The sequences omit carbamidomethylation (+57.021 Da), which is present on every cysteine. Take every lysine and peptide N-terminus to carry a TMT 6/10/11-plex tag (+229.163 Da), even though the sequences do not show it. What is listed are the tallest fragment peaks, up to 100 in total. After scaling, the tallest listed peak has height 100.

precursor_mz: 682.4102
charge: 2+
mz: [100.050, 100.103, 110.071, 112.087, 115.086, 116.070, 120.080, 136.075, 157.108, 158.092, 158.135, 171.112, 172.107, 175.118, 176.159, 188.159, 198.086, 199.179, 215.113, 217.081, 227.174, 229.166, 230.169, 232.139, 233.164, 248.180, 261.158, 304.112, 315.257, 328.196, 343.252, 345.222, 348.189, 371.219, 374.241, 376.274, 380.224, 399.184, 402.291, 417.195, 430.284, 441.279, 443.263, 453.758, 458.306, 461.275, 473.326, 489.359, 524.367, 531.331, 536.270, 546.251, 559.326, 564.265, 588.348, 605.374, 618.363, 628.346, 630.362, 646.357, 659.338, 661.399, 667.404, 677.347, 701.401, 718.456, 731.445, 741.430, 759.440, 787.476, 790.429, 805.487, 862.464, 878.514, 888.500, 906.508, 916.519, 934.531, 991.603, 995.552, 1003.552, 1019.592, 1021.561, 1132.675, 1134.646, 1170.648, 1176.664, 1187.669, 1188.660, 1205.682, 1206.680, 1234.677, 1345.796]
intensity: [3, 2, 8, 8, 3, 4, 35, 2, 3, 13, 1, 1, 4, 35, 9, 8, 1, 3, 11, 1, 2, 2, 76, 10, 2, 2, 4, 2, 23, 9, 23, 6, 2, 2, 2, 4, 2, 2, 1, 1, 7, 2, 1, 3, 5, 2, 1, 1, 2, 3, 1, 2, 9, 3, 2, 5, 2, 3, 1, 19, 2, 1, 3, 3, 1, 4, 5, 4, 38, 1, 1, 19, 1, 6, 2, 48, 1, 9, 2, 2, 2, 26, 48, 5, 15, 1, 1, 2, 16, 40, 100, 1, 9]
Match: ISESLFLLGR
Assignment confidence: confident
Close rivals: nothing close
Explained intensity: 67% | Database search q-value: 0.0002 | Protein's organism: Nematostella vectensis | Neutral mass: 1362.806 Da | Residues the ladder does not order: none
Peak labels:
ion	m/z
cleaved tag	230.17
b6	906.51
y9	1021.56
b5	759.44
y1	175.12
imm. F	120.08
b7	1019.59
a1	315.26
b1	343.25
y7	805.49
b4	646.36
y1-NH3	158.09
y2-NH3	215.11
y2	232.14
b3	559.33
y3-NH3	328.20
y8	934.53
imm. R-NH3	112.09
b2	430.28
y3	345.22
a6	878.51
y4	458.31
y5	605.37
a5	731.45
b8	1132.68
int. LF	261.16
y6	718.46
b5-H2O	741.43
b4-H2O	628.35
a3	531.33
int. LL-CO	199.18
y1-H2O	157.11
a7	991.60
a4	618.36
int. SLF	348.19
int. SES	304.11
y4-NH3	441.28
b6-H2O	888.50
y5-NH3	588.35
int. LFL	374.24
int. SLFL	461.28
int. LL	227.17
int. LF-CO	233.16
y9-H2O	1003.55
int. SESL	417.20
int. LG	171.11
int. SE	217.08
y8-H2O	916.52
a2	402.29
y7-H2O	787.48

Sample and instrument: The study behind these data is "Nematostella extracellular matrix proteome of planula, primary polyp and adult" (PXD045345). The sample was taken from Nematostella vectensis. For digestion, trypsin was used. Analysis was carried out on Q Exactive.